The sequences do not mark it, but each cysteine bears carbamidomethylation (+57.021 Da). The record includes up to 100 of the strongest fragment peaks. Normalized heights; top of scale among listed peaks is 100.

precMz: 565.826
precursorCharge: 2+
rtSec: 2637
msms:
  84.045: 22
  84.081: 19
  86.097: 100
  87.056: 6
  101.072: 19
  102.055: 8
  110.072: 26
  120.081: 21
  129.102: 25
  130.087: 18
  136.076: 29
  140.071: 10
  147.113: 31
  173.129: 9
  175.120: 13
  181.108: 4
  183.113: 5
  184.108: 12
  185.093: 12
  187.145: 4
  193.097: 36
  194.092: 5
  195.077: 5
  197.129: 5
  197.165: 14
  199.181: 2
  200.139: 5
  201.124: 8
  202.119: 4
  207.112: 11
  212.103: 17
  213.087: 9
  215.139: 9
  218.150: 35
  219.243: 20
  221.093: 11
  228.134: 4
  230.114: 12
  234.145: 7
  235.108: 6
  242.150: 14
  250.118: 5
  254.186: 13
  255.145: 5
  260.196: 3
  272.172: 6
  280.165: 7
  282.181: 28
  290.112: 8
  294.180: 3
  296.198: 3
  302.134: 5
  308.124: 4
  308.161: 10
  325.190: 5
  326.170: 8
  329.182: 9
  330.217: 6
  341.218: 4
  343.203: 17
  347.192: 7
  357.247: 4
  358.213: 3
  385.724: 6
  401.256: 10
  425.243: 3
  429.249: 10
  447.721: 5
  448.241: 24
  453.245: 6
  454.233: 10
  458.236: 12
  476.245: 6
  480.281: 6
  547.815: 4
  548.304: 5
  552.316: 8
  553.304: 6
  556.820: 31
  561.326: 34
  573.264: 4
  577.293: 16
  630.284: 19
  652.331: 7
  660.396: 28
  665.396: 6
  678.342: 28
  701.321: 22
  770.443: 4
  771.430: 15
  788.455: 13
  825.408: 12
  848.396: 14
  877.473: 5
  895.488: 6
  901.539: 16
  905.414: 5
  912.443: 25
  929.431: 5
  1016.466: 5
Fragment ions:
147.11: y1
218.15: y2
347.19: y3
448.24: y4
561.33: y5
660.40: y6
788.46: y7
901.54: y8
230.11: b2
343.20: b3
129.10: y1-H2O
130.09: y1-NH3
200.14: y2-H2O
201.12: y2-NH3
329.18: y3-H2O
770.44: y7-H2O
771.43: y7-NH3
385.72: y7-H2O^2
212.10: b2-H2O
213.09: b2-NH3
325.19: b3-H2O
326.17: b3-NH3
453.25: b4-H2O
454.23: b4-NH3
552.32: b5-H2O
553.30: b5-NH3
665.40: b6-H2O
895.49: b8-H2O
101.07: a1
202.12: a2
556.82: precursor-H2O^2
187.15: int(TL-CO)
197.13: int(TL-H2O)
215.14: int(TL)
228.13: int(QV)
242.15: int(LQ)
302.13: int(TEA)
341.22: int(LQV)
84.05: Imm-E-H2O
84.08: Imm-K-NH3
86.10: Imm-L/I
102.06: Imm-E
Sequence: QTLQVLTEAK
Match probability: 0.99
Next best: none
Mods: none
Calculated mass: 1129.6343 Da
Explained intensity: 52%
Observed mass: 1129.637 Da
Residues the ladder does not order: Q1-T2

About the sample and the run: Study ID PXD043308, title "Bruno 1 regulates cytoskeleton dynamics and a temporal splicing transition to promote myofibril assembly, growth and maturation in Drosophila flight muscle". Source organism: Drosophila melanogaster. Recorded for this sample: material: flight muscle. Protein cleavage by trypsin. Measured on Q Exactive HF (HCD).